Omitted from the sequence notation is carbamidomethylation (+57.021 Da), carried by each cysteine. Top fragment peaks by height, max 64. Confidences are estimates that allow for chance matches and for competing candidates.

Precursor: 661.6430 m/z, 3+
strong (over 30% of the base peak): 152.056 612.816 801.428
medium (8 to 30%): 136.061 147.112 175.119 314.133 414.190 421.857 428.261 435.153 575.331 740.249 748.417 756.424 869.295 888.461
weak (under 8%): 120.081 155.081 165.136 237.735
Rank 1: RGS(ph)MNNELLSPEFGPVR (almost certain)
Modified residues: phosphorylation on S3; Precursor error: -0.5 ppm; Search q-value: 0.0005; Species: Homo sapiens
Fragment assignments: {"y1": 175.119, "y4": 428.261, "y5": 575.331, "y7": 801.428, "y8": 888.461, "b6": 740.249, "b7": 869.295, "b7++": 435.153, "b4-H3PO4": 414.190, "int(GP)": 155.081, "int(SPE)": 314.133, "Imm-F": 120.081}

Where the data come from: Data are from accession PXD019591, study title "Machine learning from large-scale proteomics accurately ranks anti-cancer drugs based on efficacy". Taxonomy: Homo sapiens. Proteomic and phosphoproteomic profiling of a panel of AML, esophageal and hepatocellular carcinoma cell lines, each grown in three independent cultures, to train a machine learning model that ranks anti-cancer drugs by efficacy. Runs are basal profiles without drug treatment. Sample details: material: cancer cell line. Proteins were subjected to digestion with trypsin. MS used: Q Exactive Plus.